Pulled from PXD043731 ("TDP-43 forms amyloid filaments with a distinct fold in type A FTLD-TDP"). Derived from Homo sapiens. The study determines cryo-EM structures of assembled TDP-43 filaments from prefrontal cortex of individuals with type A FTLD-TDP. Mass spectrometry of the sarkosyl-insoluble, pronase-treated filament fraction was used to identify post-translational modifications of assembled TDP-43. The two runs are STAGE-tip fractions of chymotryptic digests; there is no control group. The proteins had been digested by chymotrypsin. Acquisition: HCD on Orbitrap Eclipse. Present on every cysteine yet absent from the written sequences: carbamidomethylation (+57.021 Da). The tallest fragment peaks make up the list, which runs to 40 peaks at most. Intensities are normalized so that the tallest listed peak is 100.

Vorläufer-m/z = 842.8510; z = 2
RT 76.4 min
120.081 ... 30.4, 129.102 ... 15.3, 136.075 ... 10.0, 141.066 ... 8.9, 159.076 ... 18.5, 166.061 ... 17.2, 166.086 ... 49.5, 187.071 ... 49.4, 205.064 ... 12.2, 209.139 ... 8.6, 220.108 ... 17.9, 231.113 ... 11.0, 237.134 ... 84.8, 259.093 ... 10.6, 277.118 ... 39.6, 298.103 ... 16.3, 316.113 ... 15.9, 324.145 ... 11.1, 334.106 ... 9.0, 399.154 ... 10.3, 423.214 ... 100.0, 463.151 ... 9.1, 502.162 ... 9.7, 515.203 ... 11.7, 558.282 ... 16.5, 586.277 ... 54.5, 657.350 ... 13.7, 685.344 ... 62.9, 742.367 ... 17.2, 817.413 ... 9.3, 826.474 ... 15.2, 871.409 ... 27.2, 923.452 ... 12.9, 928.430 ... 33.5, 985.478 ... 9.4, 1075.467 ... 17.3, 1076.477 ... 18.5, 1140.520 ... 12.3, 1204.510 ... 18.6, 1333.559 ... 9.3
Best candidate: VHWYVGEGM[Oxidation]EEGEF
Reliability: near certain, 99%
Modifications: oxidation on M9
Elemental formula: C76H101N17O25S
Error: -0.0 ppm
Intensity explained: 83%
Cleavages seen: 11 of 13
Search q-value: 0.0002
Measured neutral mass: 1683.687 Da
Peak annotations:
120.081 ... 30.4 "immonium F", 129.102 ... 15.3 "none", 136.075 ... 10.0 "immonium Y", 141.066 ... 8.9 "none", 159.076 ... 18.5 "int(GE-28)", 166.061 ... 17.2 "none", 166.086 ... 49.5 "y1", 187.071 ... 49.4 "int(GE)", 205.064 ... 12.2 "int(GM[Oxidation])", 209.139 ... 8.6 "a2", 220.108 ... 17.9 "none", 231.113 ... 11.0 "none", 237.134 ... 84.8 "b2", 259.093 ... 10.6 "int(EE)", 277.118 ... 39.6 "y2-18", 298.103 ... 16.3 "int(EEG-18)", 316.113 ... 15.9 "int(EEG)", 324.145 ... 11.1 "int(HW)", 334.106 ... 9.0 "int(EGM[Oxidation])", 399.154 ... 10.3 "none", 423.214 ... 100.0 "b3", 463.151 ... 9.1 "int(EGM[Oxidation]E)", 502.162 ... 9.7 "none", 515.203 ... 11.7 "none", 558.282 ... 16.5 "a4", 586.277 ... 54.5 "b4", 657.350 ... 13.7 "a5", 685.344 ... 62.9 "b5", 742.367 ... 17.2 "b6", 817.413 ... 9.3 "none", 826.474 ... 15.2 "none", 871.409 ... 27.2 "b7", 923.452 ... 12.9 "none", 928.430 ... 33.5 "b8", 985.478 ... 9.4 "none", 1075.467 ... 17.3 "b9", 1076.477 ... 18.5 "b9+i", 1140.520 ... 12.3 "none", 1204.510 ... 18.6 "b10", 1333.559 ... 9.3 "b11"